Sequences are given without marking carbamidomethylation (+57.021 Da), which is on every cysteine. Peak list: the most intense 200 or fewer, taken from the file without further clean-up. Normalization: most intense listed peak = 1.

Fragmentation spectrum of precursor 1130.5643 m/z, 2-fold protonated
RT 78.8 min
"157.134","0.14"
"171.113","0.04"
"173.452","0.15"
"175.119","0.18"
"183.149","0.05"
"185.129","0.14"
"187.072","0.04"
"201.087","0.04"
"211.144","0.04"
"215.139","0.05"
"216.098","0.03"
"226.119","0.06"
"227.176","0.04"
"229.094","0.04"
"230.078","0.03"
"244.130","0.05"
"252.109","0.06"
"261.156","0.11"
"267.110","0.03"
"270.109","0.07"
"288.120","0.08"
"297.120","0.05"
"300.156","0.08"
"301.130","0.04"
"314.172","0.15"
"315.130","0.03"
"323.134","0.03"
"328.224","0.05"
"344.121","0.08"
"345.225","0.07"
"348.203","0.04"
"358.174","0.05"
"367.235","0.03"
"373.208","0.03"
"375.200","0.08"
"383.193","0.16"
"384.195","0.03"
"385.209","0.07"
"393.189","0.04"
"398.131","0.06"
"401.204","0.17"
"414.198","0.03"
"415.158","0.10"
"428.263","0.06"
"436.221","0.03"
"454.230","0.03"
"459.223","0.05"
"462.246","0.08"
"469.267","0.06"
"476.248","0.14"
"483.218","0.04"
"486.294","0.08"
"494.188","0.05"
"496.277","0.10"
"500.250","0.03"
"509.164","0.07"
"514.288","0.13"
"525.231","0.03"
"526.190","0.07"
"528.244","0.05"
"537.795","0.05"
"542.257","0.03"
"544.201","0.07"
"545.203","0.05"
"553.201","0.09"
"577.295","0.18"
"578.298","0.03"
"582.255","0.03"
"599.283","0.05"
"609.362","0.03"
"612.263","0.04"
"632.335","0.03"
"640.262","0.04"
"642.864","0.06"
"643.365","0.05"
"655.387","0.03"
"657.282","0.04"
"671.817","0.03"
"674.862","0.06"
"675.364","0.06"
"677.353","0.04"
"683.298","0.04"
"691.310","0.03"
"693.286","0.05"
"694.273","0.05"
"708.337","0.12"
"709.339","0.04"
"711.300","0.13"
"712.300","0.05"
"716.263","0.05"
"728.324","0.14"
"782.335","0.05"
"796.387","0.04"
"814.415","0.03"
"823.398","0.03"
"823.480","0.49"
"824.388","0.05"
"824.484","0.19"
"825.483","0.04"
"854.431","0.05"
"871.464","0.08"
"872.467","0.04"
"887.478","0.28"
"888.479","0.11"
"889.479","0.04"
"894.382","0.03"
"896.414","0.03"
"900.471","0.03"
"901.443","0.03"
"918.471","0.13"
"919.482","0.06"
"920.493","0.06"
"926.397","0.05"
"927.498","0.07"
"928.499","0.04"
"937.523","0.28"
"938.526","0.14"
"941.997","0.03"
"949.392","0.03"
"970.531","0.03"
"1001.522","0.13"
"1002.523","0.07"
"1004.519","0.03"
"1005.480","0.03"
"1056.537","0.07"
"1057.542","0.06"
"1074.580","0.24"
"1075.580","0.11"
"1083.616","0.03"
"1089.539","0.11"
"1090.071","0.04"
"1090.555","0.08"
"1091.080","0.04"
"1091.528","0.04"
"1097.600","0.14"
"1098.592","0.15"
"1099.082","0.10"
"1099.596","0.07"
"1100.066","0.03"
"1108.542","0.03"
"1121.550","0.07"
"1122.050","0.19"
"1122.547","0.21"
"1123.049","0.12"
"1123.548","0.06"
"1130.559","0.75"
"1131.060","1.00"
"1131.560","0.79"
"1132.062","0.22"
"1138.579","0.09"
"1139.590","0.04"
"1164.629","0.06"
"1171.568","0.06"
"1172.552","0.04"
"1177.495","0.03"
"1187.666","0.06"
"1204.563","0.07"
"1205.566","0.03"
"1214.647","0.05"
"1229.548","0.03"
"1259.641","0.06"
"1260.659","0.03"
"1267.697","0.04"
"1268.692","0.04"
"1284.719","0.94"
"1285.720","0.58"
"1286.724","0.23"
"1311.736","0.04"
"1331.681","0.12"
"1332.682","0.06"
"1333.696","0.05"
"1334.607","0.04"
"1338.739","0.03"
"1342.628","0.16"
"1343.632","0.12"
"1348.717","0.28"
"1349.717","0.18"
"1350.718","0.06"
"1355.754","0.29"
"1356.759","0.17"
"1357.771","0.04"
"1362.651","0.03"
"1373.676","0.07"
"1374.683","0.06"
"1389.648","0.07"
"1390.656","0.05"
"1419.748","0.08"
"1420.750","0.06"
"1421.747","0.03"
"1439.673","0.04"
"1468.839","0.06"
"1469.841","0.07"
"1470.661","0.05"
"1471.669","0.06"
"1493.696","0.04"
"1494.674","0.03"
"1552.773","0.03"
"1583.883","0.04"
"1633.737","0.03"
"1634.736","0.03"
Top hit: IGETLIYHENGNPLMTTNNK selected as M+1
How sure: 0.90
Runners-up: none in contention
Theoretical neutral mass: 2258.1001 Da | Matched intensity: 15% | Backbone bonds with an ion: 13 of 19 | Observed mass: 2259.114 Da (M+1 peak) | Order taken from the database: I1-G2, I6-H8, G11-N12, P13-L14, N19-K20
Peak identities:
* 171.11 = b2
* 244.13 = y2-17
* 261.16 = y2
* 300.16 = b3
* 358.17 = y3-17
* 373.21 = a4
* 375.20 = y3
* 383.19 = b4-18
* 384.20 = b4-18+i
* 401.20 = b4
* 459.22 = y4-17
* 476.25 = y4
* 486.29 = a5
* 496.28 = b5-18
* 514.29 = b5
* 577.30 = y5
* 578.30 = y5+i
* 609.36 = b6-18
* 691.31 = y6-17
* 708.34 = y6
* 709.34 = y6+i
* 900.47 = y8-18
* 901.44 = y8-17
* 918.47 = y8
* 927.50 = b8
* 928.50 = b8+i
* 1056.54 = b9
* 1057.54 = b9+i
* 1089.54 = y10
* 1121.55 = precursor-17^2
* 1122.05 = precursor-17^2+i
* 1122.55 = precursor-17^2+2i
* 1123.05 = precursor-17^2+3i
Apparently also in the isolation window: AIEANNDLAPLHNPANLM[Oxidation]GIR/2 at m/z 1130.58, with y1 175.12, b2 185.13, b3 314.17, y3 345.23, b4 385.21, b7 728.32, y8 887.48, y9 1001.52, y10 1138.58, b12 1259.64, y12 1348.72, b13 1373.68, y13 1419.75

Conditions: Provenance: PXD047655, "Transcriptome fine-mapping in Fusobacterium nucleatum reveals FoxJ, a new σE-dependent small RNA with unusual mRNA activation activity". The sample under study is from Fusobacterium nucleatum subsp. nucleatum ATCC 23726. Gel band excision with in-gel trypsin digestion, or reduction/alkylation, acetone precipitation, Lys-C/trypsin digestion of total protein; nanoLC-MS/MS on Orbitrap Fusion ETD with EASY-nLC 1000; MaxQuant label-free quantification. Conditions of this sample: strain: ATCC 23726; material: cells; genome: NZ_CP028109.1. The digest was prepared with trypsin. Acquisition: HCD on Orbitrap Fusion.